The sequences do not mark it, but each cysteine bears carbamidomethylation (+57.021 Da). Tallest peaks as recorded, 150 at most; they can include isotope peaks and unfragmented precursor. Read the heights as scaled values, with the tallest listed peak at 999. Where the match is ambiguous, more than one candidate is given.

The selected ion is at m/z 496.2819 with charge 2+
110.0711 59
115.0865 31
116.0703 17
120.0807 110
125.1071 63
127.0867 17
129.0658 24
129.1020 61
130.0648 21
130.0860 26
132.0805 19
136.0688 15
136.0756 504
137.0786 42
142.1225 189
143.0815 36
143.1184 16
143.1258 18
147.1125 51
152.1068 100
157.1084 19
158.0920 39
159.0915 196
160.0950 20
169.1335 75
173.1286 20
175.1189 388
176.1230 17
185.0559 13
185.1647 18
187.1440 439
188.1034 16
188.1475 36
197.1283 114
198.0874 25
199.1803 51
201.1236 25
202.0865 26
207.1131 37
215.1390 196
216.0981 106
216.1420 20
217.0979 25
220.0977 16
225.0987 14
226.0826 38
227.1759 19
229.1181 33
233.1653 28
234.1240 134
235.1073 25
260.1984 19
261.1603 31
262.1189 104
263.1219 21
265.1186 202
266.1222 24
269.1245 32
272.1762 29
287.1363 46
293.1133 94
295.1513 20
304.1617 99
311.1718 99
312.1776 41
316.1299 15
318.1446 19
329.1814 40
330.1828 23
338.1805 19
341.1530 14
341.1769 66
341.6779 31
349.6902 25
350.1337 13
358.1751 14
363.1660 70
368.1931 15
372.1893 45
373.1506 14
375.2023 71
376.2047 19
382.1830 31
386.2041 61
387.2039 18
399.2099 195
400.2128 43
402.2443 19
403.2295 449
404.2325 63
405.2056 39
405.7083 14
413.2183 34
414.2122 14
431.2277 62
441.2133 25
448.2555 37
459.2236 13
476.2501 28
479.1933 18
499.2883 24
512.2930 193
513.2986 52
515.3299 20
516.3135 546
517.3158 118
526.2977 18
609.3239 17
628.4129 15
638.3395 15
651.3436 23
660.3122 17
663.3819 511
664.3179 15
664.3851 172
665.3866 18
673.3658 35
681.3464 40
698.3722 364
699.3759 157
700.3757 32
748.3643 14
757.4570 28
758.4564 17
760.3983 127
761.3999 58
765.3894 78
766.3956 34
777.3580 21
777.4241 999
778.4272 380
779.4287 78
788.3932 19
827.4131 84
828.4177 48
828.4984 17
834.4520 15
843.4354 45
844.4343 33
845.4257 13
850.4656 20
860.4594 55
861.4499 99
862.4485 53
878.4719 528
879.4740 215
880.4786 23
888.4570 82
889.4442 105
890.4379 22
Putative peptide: LTNFIVER
Probability correct: 99%
Monoisotopic mass: 990.5498 Da
Precursor mass error: -0.6 ppm
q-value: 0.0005
Order not shown by the fragments: none
Fragment matches:
777.4241  y6
516.3135  y4
878.4719  y7
663.3819  y5
403.2295  y3
187.1440  a2
175.1189  y1
778.4272  y6 M+1
879.4740  y7 M+1
215.1390  b2
664.3851  y5 M+1
234.1240  NF-28 internal
760.3983  y6-17
517.3158  y4 M+1
197.1283  b2-18
120.0807  imm(F)
216.0981  TN internal
262.1189  NF internal
304.1617  y2
311.1718  b3-18
861.4499  y7-17
779.4287  y6 M+2
375.2023  NFI internal
363.1660  TNF internal
404.2325  y3 M+1
431.2277  y7-17^2
386.2041  y3-17
761.3999  y6-17 M+1
860.4594  y7-18
862.4485  y7-17 M+1
287.1363  y2-17
312.1776  b3-18 M+1
329.1814  b3
158.0920  y1-17
448.2555  a4
188.1475  a2 M+1
229.1181  VE internal
261.1603  FI internal
476.2501  b4
233.1653  FI-28 internal
201.1236  VE-28 internal
198.0874  TN-18 internal
499.2883  y4-17
880.4786  y7 M+2
263.1219  NF internal M+1
216.1420  b2 M+1
376.2047  NFI internal M+1
157.1084  y1-18
387.2039  y3-17 M+1
665.3866  y5 M+2
176.1230  y1 M+1
188.1034  TN-28 internal
459.2236  b4-17

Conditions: The proteins were cleaved with trypsin. Peptides were fragmented with HCD and the spectra were recorded on Orbitrap Exploris 480.